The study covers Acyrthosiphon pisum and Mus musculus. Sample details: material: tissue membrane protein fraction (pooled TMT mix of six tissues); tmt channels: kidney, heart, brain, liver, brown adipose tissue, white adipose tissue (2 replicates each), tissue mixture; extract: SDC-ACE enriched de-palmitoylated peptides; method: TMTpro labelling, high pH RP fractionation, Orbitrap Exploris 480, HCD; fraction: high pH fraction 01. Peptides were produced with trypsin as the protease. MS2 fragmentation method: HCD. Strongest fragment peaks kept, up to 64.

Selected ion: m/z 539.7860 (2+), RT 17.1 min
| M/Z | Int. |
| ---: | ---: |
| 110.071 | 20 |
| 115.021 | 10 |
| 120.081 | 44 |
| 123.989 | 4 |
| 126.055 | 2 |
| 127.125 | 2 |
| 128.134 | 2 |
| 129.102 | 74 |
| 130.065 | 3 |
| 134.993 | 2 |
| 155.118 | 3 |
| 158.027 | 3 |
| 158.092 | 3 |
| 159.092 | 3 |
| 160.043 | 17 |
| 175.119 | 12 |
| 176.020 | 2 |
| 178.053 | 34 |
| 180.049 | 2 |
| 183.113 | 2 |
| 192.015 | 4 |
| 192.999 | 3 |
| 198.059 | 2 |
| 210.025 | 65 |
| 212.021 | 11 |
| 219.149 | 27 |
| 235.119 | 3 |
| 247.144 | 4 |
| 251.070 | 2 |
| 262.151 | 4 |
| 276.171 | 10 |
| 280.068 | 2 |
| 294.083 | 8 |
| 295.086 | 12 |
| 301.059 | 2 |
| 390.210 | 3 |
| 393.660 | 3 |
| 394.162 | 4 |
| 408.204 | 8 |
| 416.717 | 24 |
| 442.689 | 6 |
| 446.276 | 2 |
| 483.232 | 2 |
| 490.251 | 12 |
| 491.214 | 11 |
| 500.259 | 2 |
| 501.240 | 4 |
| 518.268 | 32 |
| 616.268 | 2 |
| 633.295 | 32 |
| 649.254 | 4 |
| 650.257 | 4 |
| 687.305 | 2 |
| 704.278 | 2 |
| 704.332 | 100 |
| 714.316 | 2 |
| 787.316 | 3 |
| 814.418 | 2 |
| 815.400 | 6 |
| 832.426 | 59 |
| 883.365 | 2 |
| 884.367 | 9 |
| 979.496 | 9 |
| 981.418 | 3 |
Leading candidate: VFKADQQSR (confidence 99%)
Intensity explained: 53%
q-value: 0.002
Protein match: Rap guanine nucleotide exchange factor 2 (Rapgef2, Q8CHG7)
Protein's organism: Mus musculus
Annotation: y1 175.119, y2 262.151, y3 390.210, y4 518.268, y5 633.295, y6 704.332, y7 832.426, y7 2+ 416.717, y8 979.496, y8 2+ 490.251, b2 247.144, b4 446.276, y1-NH3 158.092, y4-H2O 500.259, y4-NH3 501.240, y5-NH3 616.268, y6-NH3 687.305, y7-H2O 814.418, y7-NH3 815.400, y7-NH3 2+ 408.204, a2 219.149, int(FK) 276.171, F immonium 120.081